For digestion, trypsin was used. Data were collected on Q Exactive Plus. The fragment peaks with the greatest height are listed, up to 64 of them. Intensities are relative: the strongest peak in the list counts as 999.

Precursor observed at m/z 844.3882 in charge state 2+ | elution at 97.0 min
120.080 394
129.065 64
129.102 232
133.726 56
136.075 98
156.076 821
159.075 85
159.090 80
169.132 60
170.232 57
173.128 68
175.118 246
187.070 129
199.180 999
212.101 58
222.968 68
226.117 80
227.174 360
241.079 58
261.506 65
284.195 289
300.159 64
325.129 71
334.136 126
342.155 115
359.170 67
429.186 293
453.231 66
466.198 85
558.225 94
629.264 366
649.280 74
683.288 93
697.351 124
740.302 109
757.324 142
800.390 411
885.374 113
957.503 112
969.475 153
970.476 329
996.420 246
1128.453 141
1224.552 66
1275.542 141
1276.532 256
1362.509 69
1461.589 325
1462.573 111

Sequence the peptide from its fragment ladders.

Precursor record: m/z 844.3882 | charge 2+ | neutral mass 1686.762 Da.

The y ions, taken from the C-terminus, build up from water plus a proton (19.018):
y1 156.076: +137.058 = H
y2 342.155: +186.079 = W
y3 429.186: +87.031 = S
y4 558.225: +129.039 = E
y5 629.264: +71.039 = A
y6 757.324: +128.060 = Q
y7 885.374: +128.050 = Q
y9 1128.453: +243.079 = possibly D + Q, or E + N
y? 1461.589: +333.136 = possibly F + W
From the final y ion to the whole peptide (MH+): 226.18 = perhaps L/I + L/I

Take a proton (1.007) as the start and read the b series from the N-terminus:
b2 227.174: +226.167 = perhaps L/I + L/I
b3 284.195: +57.021 = G

Given the precursor mass, the b ion at 284.195 and the y ion at 1128.453 break bonds that are 276.13 apart: possibly E + F, or L/I + Y

These steps get as far as <226.167>G<276.13><243.079>QQAESWH, leaving the gaps open.

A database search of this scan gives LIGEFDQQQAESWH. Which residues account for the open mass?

LI weighs 226.168, for the gap of 226.167.
EF weighs 276.111, for the gap of 276.13.
DQ weighs 243.086, for the gap of 243.079.
Calculated mass 1686.764 Da; observed 1686.762 Da.

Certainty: 99%
Marked peaks:
120.080	imm F
156.076	y1
159.075	internal GE-CO
159.090	imm W
187.070	internal GE
199.180	a2
227.174	b2
284.195	b3
334.136	internal GEF
342.155	y2
429.186	y3
558.225	y4
629.264	y5
740.302	y6-NH3
757.324	y6
885.374	y7
996.420	y8-NH3
1128.453	y9
1275.542	y10
1461.589	y12